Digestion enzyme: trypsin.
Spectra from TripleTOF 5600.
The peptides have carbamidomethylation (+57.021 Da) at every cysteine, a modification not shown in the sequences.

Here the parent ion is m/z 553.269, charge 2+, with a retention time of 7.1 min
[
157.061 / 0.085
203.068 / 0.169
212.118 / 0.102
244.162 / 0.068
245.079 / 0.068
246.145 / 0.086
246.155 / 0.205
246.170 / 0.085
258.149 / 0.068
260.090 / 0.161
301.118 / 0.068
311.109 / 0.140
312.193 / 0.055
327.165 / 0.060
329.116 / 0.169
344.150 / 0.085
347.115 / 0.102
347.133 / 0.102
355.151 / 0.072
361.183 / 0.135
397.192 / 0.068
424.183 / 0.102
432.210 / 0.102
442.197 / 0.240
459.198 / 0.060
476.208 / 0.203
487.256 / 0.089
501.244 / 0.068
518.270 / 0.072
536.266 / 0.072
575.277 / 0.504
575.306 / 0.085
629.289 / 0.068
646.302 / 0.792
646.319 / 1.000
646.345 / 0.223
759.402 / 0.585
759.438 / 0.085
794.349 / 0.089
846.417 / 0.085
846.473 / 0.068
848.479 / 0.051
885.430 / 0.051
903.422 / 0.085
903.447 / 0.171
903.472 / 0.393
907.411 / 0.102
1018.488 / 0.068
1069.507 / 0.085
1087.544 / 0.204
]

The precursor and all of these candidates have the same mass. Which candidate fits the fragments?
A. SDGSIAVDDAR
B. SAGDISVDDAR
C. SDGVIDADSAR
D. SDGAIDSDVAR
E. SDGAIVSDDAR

Result: A, SDGSIAVDDAR. The counts of b and y ions that match are 12 for A, 5 for B, 6 for C, 6 for D and 8 for E.

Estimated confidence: fairly high
Peak identities: 203.068 (b2), 246.155 (y2), 260.090 (b3), 347.115 (b4), 361.183 (y3), 442.197 (b5-H2O), 476.208 (y4), 575.277 (y5), 629.289 (y6-NH3), 646.319 (y6), 759.402 (y7), 846.417 (y8), 885.430 (y9-H2O), 903.447 (y9), 1018.488 (y10)